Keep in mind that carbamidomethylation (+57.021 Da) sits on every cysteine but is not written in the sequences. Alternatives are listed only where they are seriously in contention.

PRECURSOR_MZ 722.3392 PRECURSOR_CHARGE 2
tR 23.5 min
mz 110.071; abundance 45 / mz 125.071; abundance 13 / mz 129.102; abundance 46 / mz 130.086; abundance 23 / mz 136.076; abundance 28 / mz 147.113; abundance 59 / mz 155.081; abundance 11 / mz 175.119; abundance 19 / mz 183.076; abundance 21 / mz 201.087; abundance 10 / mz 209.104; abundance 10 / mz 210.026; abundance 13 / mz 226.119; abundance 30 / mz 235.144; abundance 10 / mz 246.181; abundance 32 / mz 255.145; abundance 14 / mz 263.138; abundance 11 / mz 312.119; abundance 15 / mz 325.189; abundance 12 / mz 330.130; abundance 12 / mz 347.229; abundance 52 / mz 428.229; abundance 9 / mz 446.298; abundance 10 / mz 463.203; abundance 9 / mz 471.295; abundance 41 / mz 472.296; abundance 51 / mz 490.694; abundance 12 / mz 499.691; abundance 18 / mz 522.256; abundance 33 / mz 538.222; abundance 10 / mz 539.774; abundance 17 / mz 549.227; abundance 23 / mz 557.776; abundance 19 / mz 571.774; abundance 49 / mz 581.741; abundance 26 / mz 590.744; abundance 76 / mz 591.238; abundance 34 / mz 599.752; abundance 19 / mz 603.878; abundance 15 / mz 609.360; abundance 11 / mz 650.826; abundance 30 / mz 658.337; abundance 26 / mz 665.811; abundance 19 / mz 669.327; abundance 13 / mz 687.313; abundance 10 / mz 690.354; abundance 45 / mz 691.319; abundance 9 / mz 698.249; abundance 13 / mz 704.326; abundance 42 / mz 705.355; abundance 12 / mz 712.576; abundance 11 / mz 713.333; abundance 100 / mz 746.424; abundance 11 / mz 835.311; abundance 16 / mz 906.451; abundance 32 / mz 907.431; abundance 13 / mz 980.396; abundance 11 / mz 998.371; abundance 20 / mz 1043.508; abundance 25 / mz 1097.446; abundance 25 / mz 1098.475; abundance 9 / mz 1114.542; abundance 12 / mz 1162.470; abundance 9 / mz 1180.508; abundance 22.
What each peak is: 110.071 immonium H | 129.102 y1-H2O | 130.086 y1-NH3 | 136.076 immonium Y | 147.113 y1 | 183.076 b2-H2O | 201.087 b2 | 209.104 internal-AH | 235.144 internal-YV-CO | 246.181 y2 | 263.138 internal-YV | 312.119 b3-H2O | 330.130 b3 | 347.229 y3 | 446.298 y4 | 490.694 b8-H2O++ | 499.691 b8++ | 522.256 y8++ | 538.222 b5 | 549.227 b9++ | 557.776 y9++ | 590.744 b10-H2O++ | 599.752 b10++ | 609.360 y5 | 665.811 y11++ | 698.249 b6 | 713.333 prec-H2O++ | 746.424 y6 | 835.311 b7 | 906.451 y7 | 998.371 b8 | 1043.508 y8 | 1097.446 b9 | 1114.542 y9
Possible sequences:
  [+42.0106]-ASEAHCHYVTVK (85%)
  something unlisted (15%)
Modifications: acetylation on the N-terminus
Chemical formula: C62H94N18O20S
Precursor error: +1.8 ppm
Bond coverage: 11 of 11
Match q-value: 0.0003
Measured neutral mass: 1442.664 Da
Order taken from the database: none

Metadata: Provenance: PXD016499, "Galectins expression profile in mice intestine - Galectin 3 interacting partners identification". The sample is from Mus musculus. Sample details: strain: C57BL/6; material: jejunum enterocytes. Enzyme used for proteolysis: trypsin. These are HCD spectra.